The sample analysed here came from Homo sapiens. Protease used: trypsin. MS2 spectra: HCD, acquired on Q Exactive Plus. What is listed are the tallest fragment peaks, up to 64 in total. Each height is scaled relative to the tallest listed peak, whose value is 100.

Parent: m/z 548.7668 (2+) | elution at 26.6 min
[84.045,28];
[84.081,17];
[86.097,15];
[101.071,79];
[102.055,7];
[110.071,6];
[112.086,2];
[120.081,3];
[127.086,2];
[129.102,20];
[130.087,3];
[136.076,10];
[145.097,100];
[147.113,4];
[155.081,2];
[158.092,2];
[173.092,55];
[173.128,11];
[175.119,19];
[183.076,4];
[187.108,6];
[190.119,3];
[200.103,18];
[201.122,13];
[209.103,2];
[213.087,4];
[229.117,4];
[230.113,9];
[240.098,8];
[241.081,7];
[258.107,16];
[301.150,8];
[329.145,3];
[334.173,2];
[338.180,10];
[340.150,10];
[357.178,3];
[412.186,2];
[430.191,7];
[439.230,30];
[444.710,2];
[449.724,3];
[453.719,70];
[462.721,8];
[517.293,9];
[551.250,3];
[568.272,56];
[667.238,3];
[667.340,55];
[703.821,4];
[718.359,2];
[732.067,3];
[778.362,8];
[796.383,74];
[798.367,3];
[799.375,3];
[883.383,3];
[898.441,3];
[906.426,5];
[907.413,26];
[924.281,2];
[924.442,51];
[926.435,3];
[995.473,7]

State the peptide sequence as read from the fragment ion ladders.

Neutral mass 1095.519 Da (precursor m/z 548.7668, 2+).

y ladder as read from the C-terminus, with water plus a proton (19.018) as the base:
y1 175.119: +156.101 = R
y2 338.180: +163.061 = Y
y3 439.230: +101.050 = T
y4 568.272: +129.042 = E
y5 667.340: +99.068 = V
y6 796.383: +129.043 = E
y7 924.442: +128.059 = Q
y8 995.473: +71.031 = A
From the end of the y ladder to the whole peptide (MH+): 101.05 = T

The b-ion series, read from the N-terminus, with a start of 1.007 (one proton):
b2 173.092: +172.085 = a gap (could be A + T, in either order)
b3 301.150: +128.058 = Q
b4 430.191: +129.041 = E

The matched peptide reads TAQEVETYR and has a calculated mass of 1095.520 Da.

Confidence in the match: 99%
Ion assignments: 175.119 is y1, 338.180 is y2, 439.230 is y3, 568.272 is y4, 667.340 is y5, 334.173 is y5++, 796.383 is y6, 924.442 is y7, 462.721 is y7++, 995.473 is y8, 173.092 is b2, 301.150 is b3, 430.191 is b4, 158.092 is y1-NH3, 551.250 is y4-NH3, 906.426 is y7-H2O, 907.413 is y7-NH3, 453.719 is y7-H2O++, 155.081 is b2-H2O, 412.186 is b4-H2O, 145.097 is a2, 200.103 is internal AQ, 201.122 is internal EV-CO, 229.117 is internal EV, 230.113 is internal QE-CO, 240.098 is internal QE-H2O, 258.107 is internal QE, 329.145 is internal AQE, 357.178 is internal QEV, 84.045 is immonium E-H2O, 101.071 is immonium Q, 102.055 is immonium E, 112.086 is immonium R-NH3, 136.076 is immonium Y